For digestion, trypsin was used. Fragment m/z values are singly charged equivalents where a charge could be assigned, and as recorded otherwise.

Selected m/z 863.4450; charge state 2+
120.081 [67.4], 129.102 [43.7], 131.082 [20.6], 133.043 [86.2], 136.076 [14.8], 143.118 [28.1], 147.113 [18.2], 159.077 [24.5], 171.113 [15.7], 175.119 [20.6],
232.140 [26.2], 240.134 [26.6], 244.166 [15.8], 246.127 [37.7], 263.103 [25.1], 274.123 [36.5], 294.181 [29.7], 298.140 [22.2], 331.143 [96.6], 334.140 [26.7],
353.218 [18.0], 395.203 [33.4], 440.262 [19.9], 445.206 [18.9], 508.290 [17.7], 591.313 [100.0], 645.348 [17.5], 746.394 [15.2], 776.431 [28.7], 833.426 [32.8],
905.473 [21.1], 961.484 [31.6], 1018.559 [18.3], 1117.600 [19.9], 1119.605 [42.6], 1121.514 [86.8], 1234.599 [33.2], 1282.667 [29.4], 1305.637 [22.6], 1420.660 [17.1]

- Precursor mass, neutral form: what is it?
  1724.875 Da, obtained as 2 × (m/z − 1.00728).

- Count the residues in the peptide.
  Length: 15 residues.

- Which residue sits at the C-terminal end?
  The residue is lysine (K).

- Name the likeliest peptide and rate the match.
  GIC(cam)LYTLEGKPAEFK 0.99

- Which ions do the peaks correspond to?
  120.081	imm. F
129.102	y1-H2O
133.043	imm. C(cam)
136.076	imm. Y
143.118	a2
147.113	y1
171.113	b2
294.181	y2
298.140	internal PAE
331.143	b3
445.206	internal PAEF
591.313	y5
776.431	y7
905.473	y8
1018.559	y9
1119.605	y10
1282.667	y11

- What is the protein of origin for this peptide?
  Protein Rae1 (LOC118277364, A0A9R0DG54, Spodoptera frugiperda), residues 171 to 185; it is shared, with other genes numbering 2.

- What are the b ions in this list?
  b2 and b3.

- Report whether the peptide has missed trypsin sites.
  None present.